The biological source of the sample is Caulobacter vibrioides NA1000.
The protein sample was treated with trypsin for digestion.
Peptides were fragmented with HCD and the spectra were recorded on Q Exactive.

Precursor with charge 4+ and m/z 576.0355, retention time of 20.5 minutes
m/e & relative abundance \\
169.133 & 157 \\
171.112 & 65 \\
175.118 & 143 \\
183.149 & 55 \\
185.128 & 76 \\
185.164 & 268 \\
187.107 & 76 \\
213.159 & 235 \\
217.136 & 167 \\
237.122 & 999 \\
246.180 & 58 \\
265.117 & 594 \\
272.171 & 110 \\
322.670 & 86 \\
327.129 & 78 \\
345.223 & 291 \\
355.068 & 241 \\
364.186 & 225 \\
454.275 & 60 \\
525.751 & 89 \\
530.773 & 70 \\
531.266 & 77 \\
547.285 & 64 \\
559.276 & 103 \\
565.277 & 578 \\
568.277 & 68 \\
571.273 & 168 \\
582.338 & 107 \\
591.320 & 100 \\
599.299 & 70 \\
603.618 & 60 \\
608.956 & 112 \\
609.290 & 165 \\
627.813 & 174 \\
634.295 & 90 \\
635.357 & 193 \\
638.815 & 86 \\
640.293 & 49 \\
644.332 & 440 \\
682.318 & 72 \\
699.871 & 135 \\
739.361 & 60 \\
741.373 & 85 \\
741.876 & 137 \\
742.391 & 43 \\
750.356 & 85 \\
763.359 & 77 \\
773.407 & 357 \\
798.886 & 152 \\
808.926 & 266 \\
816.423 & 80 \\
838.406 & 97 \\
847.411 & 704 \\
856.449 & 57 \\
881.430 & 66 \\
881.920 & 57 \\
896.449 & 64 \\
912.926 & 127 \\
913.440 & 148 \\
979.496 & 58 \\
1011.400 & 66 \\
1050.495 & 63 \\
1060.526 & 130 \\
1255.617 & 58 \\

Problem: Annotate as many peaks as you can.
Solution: 171.112 int. IG; 175.118 y1; 185.164 int. VI-CO; 213.159 int. VI; 237.122 a2; 265.117 b2; 322.670 y6^2; 327.129 int. PDN; 345.223 y3; 364.186 b3; 530.773 y11^2; 547.285 y5; 565.277 y17^3; 599.299 y12^2; 608.956 y18^3; 609.290 y18^3+i; 627.813 y13^2; 634.295 int. PDNIGH; 644.332 y6; 741.373 y15^2; 741.876 y15^2+i; 798.886 y16^2; 838.406 y17-H2O^2; 847.411 y17^2; 912.926 y18^2; 1060.526 y11

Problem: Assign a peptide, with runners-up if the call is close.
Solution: TYVIMPDNIGHGGSSKPSDGLR 99%

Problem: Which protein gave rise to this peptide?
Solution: Homoserine O-acetyltransferase (CCNA_03309, A0A0H3CCS8), residues 107 to 128.